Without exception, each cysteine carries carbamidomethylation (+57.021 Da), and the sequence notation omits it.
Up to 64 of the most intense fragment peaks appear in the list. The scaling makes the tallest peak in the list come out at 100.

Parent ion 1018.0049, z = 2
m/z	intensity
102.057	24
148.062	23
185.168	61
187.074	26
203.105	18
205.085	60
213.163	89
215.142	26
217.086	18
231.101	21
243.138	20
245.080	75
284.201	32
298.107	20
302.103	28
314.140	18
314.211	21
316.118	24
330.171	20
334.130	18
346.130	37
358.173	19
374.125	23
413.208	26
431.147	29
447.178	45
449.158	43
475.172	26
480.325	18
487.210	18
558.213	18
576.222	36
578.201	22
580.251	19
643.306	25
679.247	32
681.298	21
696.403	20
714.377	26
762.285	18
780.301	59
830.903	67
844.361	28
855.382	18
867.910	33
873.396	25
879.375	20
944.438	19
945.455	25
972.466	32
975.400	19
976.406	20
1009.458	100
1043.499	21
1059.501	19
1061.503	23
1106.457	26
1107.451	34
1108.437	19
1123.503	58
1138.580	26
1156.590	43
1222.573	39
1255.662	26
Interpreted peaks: 855.382 y(9), 1009.458 y(11), 1123.503 y(12), 1222.573 y(13), 213.163 b(2), 314.211 b(3), 714.377 b(7), 945.455 y(11)-CH4SO, 1059.501 y(12)-CH4SO, 185.168 a(2), 330.171 int. TLD
Call: IVTLDGDVVNPGGSM[Oxidation]TGGAMK
Estimated confidence: likely, 65%
Runners-up: IVTLDGDVVNPGGSMTGGAM[Oxidation]K [unlikely, 25%]
Protein's organism: Brochothrix thermosphacta

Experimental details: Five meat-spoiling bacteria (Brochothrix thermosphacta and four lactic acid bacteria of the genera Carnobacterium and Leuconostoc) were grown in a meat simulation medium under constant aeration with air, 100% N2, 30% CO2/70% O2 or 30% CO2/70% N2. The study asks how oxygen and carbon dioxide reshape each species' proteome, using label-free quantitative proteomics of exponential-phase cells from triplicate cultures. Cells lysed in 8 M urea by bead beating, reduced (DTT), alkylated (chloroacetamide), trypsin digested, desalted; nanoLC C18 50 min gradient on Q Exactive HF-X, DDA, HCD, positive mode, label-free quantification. Experimental condition: material: bacterial cells; medium: meat simulation medium; time: exponential growth phase. The peptides come from proteins digested with trypsin. Tandem mass spectra were obtained on Q Exactive HF-X by means of HCD fragmentation.